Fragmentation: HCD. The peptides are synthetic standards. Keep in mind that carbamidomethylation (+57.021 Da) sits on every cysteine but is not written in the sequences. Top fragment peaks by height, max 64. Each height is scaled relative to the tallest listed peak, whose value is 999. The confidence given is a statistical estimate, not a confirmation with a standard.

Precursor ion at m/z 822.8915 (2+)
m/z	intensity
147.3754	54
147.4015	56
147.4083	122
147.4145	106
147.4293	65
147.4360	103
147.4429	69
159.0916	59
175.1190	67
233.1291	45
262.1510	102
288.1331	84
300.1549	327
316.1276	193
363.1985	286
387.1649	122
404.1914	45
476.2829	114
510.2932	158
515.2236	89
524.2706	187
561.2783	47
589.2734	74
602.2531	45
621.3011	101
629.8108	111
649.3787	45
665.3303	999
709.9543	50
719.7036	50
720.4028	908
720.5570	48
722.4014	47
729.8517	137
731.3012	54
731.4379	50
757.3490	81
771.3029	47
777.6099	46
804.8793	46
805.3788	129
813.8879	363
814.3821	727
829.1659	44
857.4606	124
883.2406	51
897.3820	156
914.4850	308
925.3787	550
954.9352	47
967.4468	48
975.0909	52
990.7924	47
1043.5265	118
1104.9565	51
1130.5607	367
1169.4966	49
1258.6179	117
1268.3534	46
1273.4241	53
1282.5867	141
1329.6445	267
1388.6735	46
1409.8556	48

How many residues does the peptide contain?
Peptide length = 14 residues.

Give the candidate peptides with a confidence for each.
WEAQSEGHPFITSR
Match confidence: almost certain, 99%
Competing matches: none found

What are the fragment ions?
m/z 159.0916: immonium W
m/z 175.1190: y(1)
m/z 262.1510: y(2)
m/z 288.1331: a(2)
m/z 316.1276: b(2)
m/z 363.1985: y(3)
m/z 387.1649: b(3)
m/z 476.2829: y(4)
m/z 515.2236: b(4)
m/z 602.2531: b(5)
m/z 621.3011: y(11)-NH3(2+)
m/z 629.8108: y(11)(2+)
m/z 665.3303: y(12)(2+)
m/z 720.4028: y(6)
m/z 729.8517: y(13)(2+)
m/z 731.3012: b(6)
m/z 813.8879: parent-H2O(2+)
m/z 814.3821: parent-NH3(2+)
m/z 857.4606: y(7)
m/z 897.3820: a(8)
m/z 914.4850: y(8)
m/z 925.3787: b(8)
m/z 1043.5265: y(9)
m/z 1130.5607: y(10)
m/z 1169.4966: b(10)
m/z 1258.6179: y(11)
m/z 1282.5867: b(11)
m/z 1329.6445: y(12)

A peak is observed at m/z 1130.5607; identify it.
m/z 1130.5607, ion y(10), the last 10 residues (SEGHPFITSR), charge 1+.